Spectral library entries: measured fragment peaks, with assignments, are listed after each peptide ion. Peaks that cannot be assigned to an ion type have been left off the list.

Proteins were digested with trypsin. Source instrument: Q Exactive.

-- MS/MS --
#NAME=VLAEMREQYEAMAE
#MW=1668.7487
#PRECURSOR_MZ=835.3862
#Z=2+
|m/z|norm. int.|assignment|
|---:|---:|---:|
|104.05|373|imm. M|
|136.07|481|imm. Y|
|148.06|353|y1|
|185.16|456|a2|
|201.09|166|y2-H2O|
|213.16|429|b2|
|219.10|567|y2|
|274.12|78|internal AMA|
|284.20|83|b3|
|364.15|92|internal YEA|
|957.48|278|b8|
|1108.46|241|y9-H2O|
|1249.58|888|b10|
|1292.63|81|a11|
|1320.64|999|b11|
|1451.67|299|b12|
Confidence: almost certain, 99%

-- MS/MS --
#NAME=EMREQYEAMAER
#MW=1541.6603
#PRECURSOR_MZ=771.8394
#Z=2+
|m/z|norm. int.|assignment|
|---:|---:|---:|
|175.12|420|y1|
|375.20|64|y3|
|417.19|96|b3|
|577.28|222|y5|
|706.32|84|y6|
|869.39|87|y7|
|966.39|167|b7|
|997.44|83|y8|
|1037.44|137|b8|
|1126.47|180|y9|
|1168.45|71|b9|
|1239.52|95|b10|
|1368.58|205|b11|
|1413.61|999|y11|
Confidence: almost certain, 99%